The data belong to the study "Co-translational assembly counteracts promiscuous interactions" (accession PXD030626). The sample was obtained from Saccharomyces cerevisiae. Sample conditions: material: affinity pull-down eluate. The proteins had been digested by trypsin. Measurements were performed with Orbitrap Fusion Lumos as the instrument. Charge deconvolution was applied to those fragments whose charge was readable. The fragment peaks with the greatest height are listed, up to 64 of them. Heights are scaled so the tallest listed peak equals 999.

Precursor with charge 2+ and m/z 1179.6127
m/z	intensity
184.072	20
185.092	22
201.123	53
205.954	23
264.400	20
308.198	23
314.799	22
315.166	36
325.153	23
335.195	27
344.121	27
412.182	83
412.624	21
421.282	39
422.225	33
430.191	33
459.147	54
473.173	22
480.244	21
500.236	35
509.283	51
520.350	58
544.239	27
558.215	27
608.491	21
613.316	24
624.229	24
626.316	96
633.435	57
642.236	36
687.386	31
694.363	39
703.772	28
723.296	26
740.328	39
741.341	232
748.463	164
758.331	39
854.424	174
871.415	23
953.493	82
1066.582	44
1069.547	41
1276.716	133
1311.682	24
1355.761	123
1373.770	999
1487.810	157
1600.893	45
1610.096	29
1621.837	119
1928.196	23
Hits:
#1 SLNNDDVLNPPLLVLN[Deamidated]GFSTSK	near certain
Cleavages seen: 14 of 21
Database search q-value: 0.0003
Measured neutral mass: 2357.211 Da
Order not fixed by the main ion series: S1-L2, N4-D5, D6-V7, P11-L12, G17-F18, T20-K22
Fragment assignments:
201.123 → b2
308.198 → internal PPL
315.166 → b3
335.195 → y3
344.121 → internal NND
412.182 → b4-NH3
421.282 → internal PPLL
422.225 → y4
459.147 → internal NNDD
520.350 → internal PPLLV
544.239 → b5
626.316 → y6
633.435 → internal PPLLVL
642.236 → b6-NH3
687.386 → y13++
740.328 → b7-H2O
741.341 → y7
758.331 → b7
854.424 → y8
871.415 → b8
953.493 → y9
1066.582 → y10
1276.716 → y12
1355.761 → y13-H2O
1373.770 → y13
1487.810 → y14
1600.893 → y15